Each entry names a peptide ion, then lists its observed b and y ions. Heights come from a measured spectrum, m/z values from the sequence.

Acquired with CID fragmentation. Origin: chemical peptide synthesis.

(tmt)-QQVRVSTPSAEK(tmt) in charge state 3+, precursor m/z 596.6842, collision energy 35
358.2288	150	b1
371.2321	325	b4++
376.2757	425	y1
380.7238	350	y5++
420.7663	75	b5++
431.2476	50	y6++
464.2823	175	b6++
474.7636	25	y7++
486.2874	250	b2
505.3183	400	y2
514.8062	400	b7++
524.2978	25	y8++
563.3325	125	b8++
576.3555	575	y3
585.3558	225	b3
602.3484	75	y9++
606.8485	100	b9++
642.3671	175	b10++
651.8826	150	y10++
663.3875	350	y4
706.8884	699	b11++
715.9119	899	y11++
741.4569	25	b4
760.4402	999	y5
840.5253	25	b5
861.4879	100	y6
927.5573	25	b6
948.5200	100	y7
1028.6050	125	b7
1047.5884	100	y8

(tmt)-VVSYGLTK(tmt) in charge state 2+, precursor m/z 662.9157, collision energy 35
324.2181	14	y4++
329.2386	676	b1
376.2757	267	y1
428.3070	591	b2
449.2658	56	y6++
477.3234	408	y2
498.8000	253	y7++
515.3391	915	b3
590.4075	844	y3
647.4290	999	y4
678.4024	183	b4
735.4238	183	b5
810.4922	366	y5
848.5079	281	b6
897.5243	929	y6
949.5556	253	b7
996.5927	985	y7

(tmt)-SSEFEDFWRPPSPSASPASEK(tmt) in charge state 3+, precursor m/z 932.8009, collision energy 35
317.2022	60	b1
376.2757	350	y1
380.7238	10	y5++
404.2343	100	b2
459.7583	30	y7++
503.2744	20	y8++
505.3183	140	y2
533.2769	380	b3
551.8007	20	y9++
592.3503	170	y3
643.8431	40	y11++
663.3875	80	y4
680.3453	200	b4
692.3695	689	y12++
707.3354	859	b9++
755.8618	30	b10++
760.4402	599	y5
770.4200	250	y13++
809.3879	380	b5
847.4723	350	y6
863.4597	230	y14++
896.4306	40	b13++
918.5094	130	y7
924.4148	999	b6
936.9939	370	y15++
939.9467	40	b14++
975.4652	140	b15++
994.5074	539	y16++
1005.5414	120	y8
1018.9812	280	b16++
1059.0287	110	y17++
1067.5076	30	b17++
1071.4833	300	b7
1102.5941	470	y9
1132.5629	639	y18++
1146.5421	100	b19++
1189.6262	150	y10
1197.0842	180	y19++
1211.0635	470	b20++
1240.6002	360	y20++
1257.5625	170	b8
1286.6790	120	y11
1383.7317	749	y12
1413.6637	160	b9
1539.8329	20	y13
1694.8011	20	b12
1872.9806	20	y15

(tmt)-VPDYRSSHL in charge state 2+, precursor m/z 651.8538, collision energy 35
329.2386	260	b1
430.7450	10	b5++
443.2249	20	y4
487.7382	20	y8++
541.3184	829	b3
586.3065	180	b8++
599.3260	10	y5
762.3893	999	y6
860.4828	10	b5
974.4690	420	y8